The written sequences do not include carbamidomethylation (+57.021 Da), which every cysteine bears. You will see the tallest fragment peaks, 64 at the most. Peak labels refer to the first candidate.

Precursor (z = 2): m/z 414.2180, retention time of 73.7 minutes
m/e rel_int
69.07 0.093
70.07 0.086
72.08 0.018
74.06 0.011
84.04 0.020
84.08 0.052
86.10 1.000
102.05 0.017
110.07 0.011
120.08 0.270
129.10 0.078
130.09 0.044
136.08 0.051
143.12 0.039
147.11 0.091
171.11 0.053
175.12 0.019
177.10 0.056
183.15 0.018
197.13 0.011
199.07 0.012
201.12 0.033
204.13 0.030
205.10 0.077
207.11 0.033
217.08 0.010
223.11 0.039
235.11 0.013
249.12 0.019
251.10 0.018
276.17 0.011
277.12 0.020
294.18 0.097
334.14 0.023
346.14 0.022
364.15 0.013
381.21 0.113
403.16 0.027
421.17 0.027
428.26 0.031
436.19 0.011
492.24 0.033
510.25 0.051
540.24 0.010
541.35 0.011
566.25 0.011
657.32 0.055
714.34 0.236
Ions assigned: {"86.10": "Imm-L/I", "120.08": "Imm-F", "714.34": "y6", "381.21": "y3", "294.18": "y2", "147.11": "y1", "129.10": "y1-H2O", "205.10": "internal-GF", "177.10": "internal-GF-CO", "657.32": "y5", "171.11": "b2", "84.08": "Imm-K-NH3", "510.25": "y4", "130.09": "y1-NH3", "143.12": "a2", "207.11": "internal-SF-CO", "492.24": "y4-H2O", "421.17": "internal-GFES", "334.14": "internal-GFE", "346.14": "internal-FES-H2O", "277.12": "internal-FE", "84.04": "Imm-E-H2O", "249.12": "internal-FE-CO", "102.05": "Imm-E", "364.15": "internal-FES", "235.11": "internal-SF", "199.07": "internal-ES-H2O", "276.17": "y2-H2O", "217.08": "internal-ES"}
Proposed sequence: IGFESFK
Probability: 99%
Elemental formula: C40H58N8O11
Calculated monoisotopic mass: 826.4225 Da
Cleavages seen: 6 of 6
Observed mass: 826.421 Da

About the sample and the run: Sampled organism(s): Mytilus edulis. Conditions of this sample: material: digestive gland mitochondria; extract: phosphoprotein enrichment; treatment: hypoxia-reoxygenation (10 min anoxia, 15 min reoxygenation). The proteins had been digested by trypsin. Spectra from Q Exactive.